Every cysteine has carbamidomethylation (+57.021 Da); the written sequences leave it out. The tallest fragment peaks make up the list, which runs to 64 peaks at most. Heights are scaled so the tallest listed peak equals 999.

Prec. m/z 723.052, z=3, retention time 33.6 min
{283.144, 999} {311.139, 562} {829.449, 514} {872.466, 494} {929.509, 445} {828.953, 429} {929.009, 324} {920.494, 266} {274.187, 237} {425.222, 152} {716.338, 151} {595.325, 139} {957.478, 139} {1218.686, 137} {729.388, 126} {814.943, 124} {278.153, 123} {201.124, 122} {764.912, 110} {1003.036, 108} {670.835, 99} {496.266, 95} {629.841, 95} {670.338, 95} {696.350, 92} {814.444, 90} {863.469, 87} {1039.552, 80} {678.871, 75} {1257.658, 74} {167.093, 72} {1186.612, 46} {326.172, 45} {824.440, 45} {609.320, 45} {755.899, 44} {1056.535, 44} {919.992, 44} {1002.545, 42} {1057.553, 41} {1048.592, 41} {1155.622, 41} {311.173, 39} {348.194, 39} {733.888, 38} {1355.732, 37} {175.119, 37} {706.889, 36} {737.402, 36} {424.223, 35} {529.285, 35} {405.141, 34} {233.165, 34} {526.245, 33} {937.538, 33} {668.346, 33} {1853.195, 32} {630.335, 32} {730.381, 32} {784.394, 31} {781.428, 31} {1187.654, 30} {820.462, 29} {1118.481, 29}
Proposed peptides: {"YFISPFGHGLKPLDVAFMK": "firm, 99%"}
Modifications: none
Explained intensity: 67%
Bond coverage: 14 of 18
Source protein: Septin-2 (SEPTIN2, Q15019)
Residues: 151-169
Species: Homo sapiens
Observed mass: 2166.134 Da
Order taken from the database: P5-F6, G9-L10, P12-L13, M18-K19
Interpreted peaks: 278.153: y2, 425.222: y3, 496.266: y4, 595.325: y5, 920.494: y8, 1048.592: y9, 1218.686: y11, 1355.732: y12, 706.889: y13^2, 828.953: y15^2, 872.466: y16^2, 929.009: y17^2, 1002.545: y18^2, 311.139: b2, 424.223: b3, 729.388: b13^2, 919.992: y17-H2O^2, 283.144: a2, 201.124: internal IS, 326.172: internal PLD, 348.194: internal FIS, 829.449: y15^2 13C, 929.509: y17^2 13C

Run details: Taxonomy: Homo sapiens. Sample conditions: run type: fraction series; strain: Hep3B; material: cells; health: hepatocellular carcinoma; method: Q Exactive, data-dependent LC-MS/MS; fraction: fraction 22. Fragmentation used: HCD.